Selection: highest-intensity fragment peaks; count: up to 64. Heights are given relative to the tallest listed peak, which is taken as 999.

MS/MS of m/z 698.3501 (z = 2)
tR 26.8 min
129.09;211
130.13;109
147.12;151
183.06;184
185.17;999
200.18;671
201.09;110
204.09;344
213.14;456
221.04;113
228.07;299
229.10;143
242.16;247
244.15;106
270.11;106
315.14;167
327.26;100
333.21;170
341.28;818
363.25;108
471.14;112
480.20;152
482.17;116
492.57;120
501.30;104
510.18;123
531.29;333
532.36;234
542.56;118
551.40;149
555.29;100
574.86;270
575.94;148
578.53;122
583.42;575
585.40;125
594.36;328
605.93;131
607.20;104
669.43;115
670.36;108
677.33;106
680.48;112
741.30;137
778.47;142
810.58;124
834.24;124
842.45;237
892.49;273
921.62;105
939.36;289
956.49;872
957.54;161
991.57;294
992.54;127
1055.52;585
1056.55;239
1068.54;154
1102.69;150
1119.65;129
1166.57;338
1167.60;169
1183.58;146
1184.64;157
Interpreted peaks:
| m/z | ion |
|---|---|
| 147.12 | y1 +K |
| 204.09 | y2 +G |
| 333.21 | y3 +E |
| 480.20 | y4 +F |
| 594.36 | y5 +N |
| 741.30 | y6 +M[+15.9949] |
| 842.45 | y7 +T |
| 956.49 | y8 +N |
| 1055.52 | y9 +V |
| 1183.58 | y10 +Q |
| 213.14 | b2 +VL |
| 341.28 | b3 +Q |
| 129.09 | y1-H2O |
| 1166.57 | y10-NH3 |
| 583.42 | y10-H2O^2 |
| 185.17 | a2 |
| 957.54 | y8+i |
| 1056.55 | y9+i |
| 1167.60 | y10-NH3+i |
Candidate sequences:
#1 VLQVNTM[+15.9949]NFEGK - 0.99
Mods: oxidation on M7
Monoisotopic mass: 1394.6864 Da
Cleavages seen: 10 of 11
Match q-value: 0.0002
From protein: Large ribosomal subunit protein uL23 (rplW, B8I7Y1)
Position in protein: 51-62
Organism: Ruminiclostridium cellulolyticum
Order taken from the database: V1-L2

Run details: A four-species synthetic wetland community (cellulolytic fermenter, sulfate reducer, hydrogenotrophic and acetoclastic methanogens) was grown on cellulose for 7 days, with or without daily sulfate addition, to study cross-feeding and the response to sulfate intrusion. The sample: organism: Ruminiclostridium cellulolyticum + Desulfovibrio vulgaris + Methanospirillum hungatei + Methanosaeta concilii; strain: H10 + Hildenborough + JF-1 + GP6; material: cells (quad-culture cell pellet); medium: modified VM medium with 10 g/L cellulose. Digestion protease: trypsin. Run on LTQ Orbitrap Elite, fragmented with HCD. MS2 resolution: low (0.5 m/z tolerance).